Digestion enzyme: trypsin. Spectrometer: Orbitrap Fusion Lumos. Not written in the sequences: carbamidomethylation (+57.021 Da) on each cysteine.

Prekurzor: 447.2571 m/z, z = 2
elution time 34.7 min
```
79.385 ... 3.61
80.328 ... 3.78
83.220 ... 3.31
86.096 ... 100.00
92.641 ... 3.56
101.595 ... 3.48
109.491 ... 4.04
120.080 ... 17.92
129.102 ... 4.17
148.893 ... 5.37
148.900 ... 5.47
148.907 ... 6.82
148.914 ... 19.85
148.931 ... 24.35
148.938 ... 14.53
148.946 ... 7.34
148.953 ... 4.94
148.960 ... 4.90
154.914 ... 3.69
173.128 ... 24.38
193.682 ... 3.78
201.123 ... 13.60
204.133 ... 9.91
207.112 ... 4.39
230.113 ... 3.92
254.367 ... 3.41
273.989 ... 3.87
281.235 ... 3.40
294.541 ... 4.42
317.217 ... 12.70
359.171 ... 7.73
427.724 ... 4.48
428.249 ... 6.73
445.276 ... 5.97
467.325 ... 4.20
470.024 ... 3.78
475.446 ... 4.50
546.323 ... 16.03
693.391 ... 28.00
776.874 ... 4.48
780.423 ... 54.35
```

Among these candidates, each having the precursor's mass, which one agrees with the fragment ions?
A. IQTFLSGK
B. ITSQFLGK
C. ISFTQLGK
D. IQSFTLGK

Candidate C. Count the b and y ions that match: 2 for A, 3 for B, 7 for C and 3 for D.

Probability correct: 99%
Peaks accounted for: imm L/I (86.10), imm F (120.08), y1-H2O (129.10), a2 (173.13), b2 (201.12), y2 (204.13), TQ internal (230.11), y3 (317.22), y4-NH3 (428.25), y4 (445.28), y5 (546.32), y6 (693.39), y7 (780.42)